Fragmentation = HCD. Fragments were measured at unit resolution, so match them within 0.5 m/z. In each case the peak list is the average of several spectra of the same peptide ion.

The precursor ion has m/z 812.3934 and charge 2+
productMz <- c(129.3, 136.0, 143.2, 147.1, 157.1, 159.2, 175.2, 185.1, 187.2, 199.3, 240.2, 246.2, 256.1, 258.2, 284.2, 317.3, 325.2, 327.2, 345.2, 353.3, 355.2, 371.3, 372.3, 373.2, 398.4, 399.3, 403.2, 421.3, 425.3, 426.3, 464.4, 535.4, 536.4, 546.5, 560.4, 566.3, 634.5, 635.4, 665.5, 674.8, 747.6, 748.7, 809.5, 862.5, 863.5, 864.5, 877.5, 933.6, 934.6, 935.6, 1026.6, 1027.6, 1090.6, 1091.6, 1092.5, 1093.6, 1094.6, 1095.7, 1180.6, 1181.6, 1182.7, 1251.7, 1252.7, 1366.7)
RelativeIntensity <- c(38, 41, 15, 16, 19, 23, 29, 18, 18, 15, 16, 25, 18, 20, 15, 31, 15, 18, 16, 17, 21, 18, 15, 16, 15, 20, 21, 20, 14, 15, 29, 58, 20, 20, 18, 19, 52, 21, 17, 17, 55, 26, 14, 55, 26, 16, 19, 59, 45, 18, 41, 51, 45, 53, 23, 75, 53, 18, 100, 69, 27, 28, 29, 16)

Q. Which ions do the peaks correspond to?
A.
| m/z | ion |
|---|---|
| 129.3 | a2 |
| 157.1 | b2 |
| 175.2 | y1 |
| 240.2 | b3-H2O |
| 246.2 | y2 |
| 258.2 | b3 |
| 317.3 | y3 |
| 345.2 | a4 |
| 355.2 | b4-H2O |
| 373.2 | b4 |
| 426.3 | b5-H2O |
| 464.4 | y4 |
| 535.4 | y5 |
| 536.4 | y5+i |
| 634.5 | y6 |
| 635.4 | y6+i |
| 747.6 | y7 |
| 748.7 | y7+i |
| 862.5 | y8 |
| 863.5 | y8+i |
| 877.5 | b9 |
| 933.6 | y9 |
| 934.6 | y9+i |
| 1093.6 | y10 |
| 1094.6 | y10+i |
| 1180.6 | y11 |
| 1181.6 | y11+i |
| 1251.7 | y12 |
| 1366.7 | y13 |

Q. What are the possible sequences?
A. VGTDASC[Carbamidomethyl]ADIVAFAAR [99%]

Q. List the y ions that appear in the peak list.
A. y1, y2, y3, y4, y5, y6, y7, y8, y9, y10, y11, y12 and y13.